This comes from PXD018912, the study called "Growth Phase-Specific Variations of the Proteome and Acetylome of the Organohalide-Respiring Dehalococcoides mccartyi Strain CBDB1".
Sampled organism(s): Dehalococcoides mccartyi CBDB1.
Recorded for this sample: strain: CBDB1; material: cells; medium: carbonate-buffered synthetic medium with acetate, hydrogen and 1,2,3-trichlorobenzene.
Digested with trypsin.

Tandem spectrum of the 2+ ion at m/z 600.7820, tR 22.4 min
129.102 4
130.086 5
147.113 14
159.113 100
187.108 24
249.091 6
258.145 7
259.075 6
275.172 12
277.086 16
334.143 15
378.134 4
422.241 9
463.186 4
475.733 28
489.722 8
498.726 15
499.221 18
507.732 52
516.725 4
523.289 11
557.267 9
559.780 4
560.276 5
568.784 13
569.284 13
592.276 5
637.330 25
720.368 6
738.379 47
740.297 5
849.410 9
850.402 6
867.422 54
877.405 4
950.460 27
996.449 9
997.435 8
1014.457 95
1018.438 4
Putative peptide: SVM[Oxidation]ETNTFQK
Match confidence: near certain
Elemental formula: C50H81N13O19S; Calculated mass: 1199.5492 Da; Precursor error: +0.2 ppm; Explained intensity: 95%; Backbone bonds with an ion: 9 of 9; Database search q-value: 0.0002; Neutral mass: 1199.549 Da; Order taken from the database: none
Fragment ions: 147.113 (y1); 275.172 (y2); 422.241 (y3); 523.289 (y4); 637.330 (y5); 738.379 (y6); 867.422 (y7); 1014.457 (y8); 507.732 (y8(2+)); 557.267 (y9(2+)); 187.108 (b2); 334.143 (b3); 463.186 (b4); 129.102 (y1-18); 130.086 (y1-17); 258.145 (y2-17); 720.368 (y6-18); 849.410 (y7-18); 850.402 (y7-17); 950.460 (y8-64); 996.449 (y8-18); 997.435 (y8-17); 475.733 (y8-64(2+)); 498.726 (y8-18(2+)); 499.221 (y8-17(2+)); 159.113 (a2); 568.784 (p-64(2+)); 249.091 (M[Oxidation]E-28 internal); 259.075 (M[Oxidation]E-18 internal); 277.086 (M[Oxidation]E internal); 378.134 (M[Oxidation]ET internal); 569.284 (p-64(2+)+i)